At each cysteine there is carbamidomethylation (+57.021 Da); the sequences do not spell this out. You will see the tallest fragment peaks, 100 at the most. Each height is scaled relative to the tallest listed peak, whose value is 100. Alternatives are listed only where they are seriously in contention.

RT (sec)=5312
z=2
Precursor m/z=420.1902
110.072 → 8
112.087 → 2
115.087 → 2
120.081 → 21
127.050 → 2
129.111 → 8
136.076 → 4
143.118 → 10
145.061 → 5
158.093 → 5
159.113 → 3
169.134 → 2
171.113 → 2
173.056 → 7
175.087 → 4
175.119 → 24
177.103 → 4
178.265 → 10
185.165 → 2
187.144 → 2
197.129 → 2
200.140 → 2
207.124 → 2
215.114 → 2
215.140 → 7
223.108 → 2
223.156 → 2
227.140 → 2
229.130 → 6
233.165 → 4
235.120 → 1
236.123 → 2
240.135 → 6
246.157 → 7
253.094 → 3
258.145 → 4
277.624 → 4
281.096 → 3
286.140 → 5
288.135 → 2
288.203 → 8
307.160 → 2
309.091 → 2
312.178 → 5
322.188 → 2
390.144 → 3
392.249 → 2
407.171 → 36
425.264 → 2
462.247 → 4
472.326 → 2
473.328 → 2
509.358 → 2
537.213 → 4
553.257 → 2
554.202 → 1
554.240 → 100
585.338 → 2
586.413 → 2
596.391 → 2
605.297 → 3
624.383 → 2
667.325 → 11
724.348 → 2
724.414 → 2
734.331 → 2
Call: unassigned

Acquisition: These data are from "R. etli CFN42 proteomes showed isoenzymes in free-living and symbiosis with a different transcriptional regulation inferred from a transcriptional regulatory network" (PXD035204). Source organism: Rhizobium etli CFN 42. Recorded for this sample: strain: CFN42; material: free-living cells; setting: free-living culture; time: 6 h growth; medium: minimal medium with ammonium chloride and succinate. Protein digestion was performed with trypsin. Recorded with HCD fragmentation (instrument: LTQ).